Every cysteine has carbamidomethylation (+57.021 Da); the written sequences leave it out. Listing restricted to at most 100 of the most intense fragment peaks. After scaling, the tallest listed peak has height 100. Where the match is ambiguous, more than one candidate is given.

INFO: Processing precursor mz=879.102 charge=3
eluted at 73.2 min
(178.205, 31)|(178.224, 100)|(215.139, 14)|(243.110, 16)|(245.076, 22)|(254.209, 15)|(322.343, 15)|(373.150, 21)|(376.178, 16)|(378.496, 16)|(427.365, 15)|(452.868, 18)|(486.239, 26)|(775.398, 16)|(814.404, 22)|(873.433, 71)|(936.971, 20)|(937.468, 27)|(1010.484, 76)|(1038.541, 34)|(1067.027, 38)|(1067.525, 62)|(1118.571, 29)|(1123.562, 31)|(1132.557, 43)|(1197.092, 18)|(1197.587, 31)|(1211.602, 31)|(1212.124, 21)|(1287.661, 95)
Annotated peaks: b2 = 243.110; b3-NH3 = 373.150; b4-NH3 = 486.239; y5 = 775.398; b14-H2O²⁺ = 814.404; p-NH3³⁺ = 873.433; y16²⁺ = 1010.484; y17²⁺ = 1067.027; y17²⁺ 13C = 1067.525; y18²⁺ = 1123.562; y19²⁺ = 1197.092; y19²⁺ 13C = 1197.587; y10 = 1287.661
Possible identities:
1. QNFLLFDMTTHPVTNTTEK[+114.0429]QR [0.90]
Chemical formula: C114H179N33O37S; Calculated mass: 2634.2860 Da; Source protein: Golgi phosphoprotein 3-like (GOLPH3L, Q9H4A5); Residues: 178-198; Taxon: Homo sapiens

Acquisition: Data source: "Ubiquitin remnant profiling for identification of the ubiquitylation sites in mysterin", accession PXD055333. The sample was obtained from Homo sapiens. The sample: strain: HEK293T; material: cells; genotype: mysterin RING finger mutant (H4014N) overexpression; extract: K-ε-GG ubiquitin remnant peptide enrichment. Protease for the digest: trypsin. Acquired on Orbitrap Fusion Lumos with HCD.